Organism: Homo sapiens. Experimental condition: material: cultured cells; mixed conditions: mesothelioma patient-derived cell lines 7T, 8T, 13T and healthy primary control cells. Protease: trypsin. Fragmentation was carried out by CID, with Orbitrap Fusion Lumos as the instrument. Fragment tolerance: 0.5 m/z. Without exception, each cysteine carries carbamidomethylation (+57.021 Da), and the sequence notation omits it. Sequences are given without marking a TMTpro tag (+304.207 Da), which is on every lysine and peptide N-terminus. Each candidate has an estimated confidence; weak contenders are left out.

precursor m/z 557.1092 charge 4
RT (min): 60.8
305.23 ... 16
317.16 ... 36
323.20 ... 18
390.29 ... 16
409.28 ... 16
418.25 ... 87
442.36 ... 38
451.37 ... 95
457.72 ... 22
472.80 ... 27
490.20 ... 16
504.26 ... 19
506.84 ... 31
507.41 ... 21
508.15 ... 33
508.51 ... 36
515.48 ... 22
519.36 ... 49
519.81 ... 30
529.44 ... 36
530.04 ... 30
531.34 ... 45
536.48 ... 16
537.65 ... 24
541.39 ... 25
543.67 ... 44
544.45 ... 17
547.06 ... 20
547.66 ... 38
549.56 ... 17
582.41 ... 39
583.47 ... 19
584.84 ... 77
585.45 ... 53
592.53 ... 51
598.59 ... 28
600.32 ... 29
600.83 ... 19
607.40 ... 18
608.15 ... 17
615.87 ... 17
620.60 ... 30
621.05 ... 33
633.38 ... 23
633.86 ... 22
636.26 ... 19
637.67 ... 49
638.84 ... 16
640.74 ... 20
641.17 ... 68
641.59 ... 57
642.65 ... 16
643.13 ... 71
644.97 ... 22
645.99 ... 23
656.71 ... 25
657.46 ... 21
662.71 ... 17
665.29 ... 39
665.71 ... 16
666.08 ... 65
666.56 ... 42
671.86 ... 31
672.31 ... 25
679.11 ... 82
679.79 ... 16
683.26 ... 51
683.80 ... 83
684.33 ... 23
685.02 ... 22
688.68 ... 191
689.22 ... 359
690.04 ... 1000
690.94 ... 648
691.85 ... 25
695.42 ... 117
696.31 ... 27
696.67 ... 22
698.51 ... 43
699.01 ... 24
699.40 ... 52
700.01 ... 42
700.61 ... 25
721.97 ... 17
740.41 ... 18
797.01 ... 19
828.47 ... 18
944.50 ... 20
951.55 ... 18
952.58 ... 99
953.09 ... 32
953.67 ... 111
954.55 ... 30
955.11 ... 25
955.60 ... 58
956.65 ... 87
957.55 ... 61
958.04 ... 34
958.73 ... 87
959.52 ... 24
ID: GRDIVVLGVEKK (near certain, 98%)
Modifications: only the fixed ones
Chemical formula: C82[13C]21H180N20[15N]6O26
Precursor error: -0.5 ppm
Backbone bonds with an ion: 2 of 11
Source protein: Proteasome subunit alpha type-7 (PSMA7, O14818)
Species: Homo sapiens
Order not shown by the fragments: G1-D3, I4-K11
Ions assigned:
451.37 y1 +K
633.38 b3 +GRD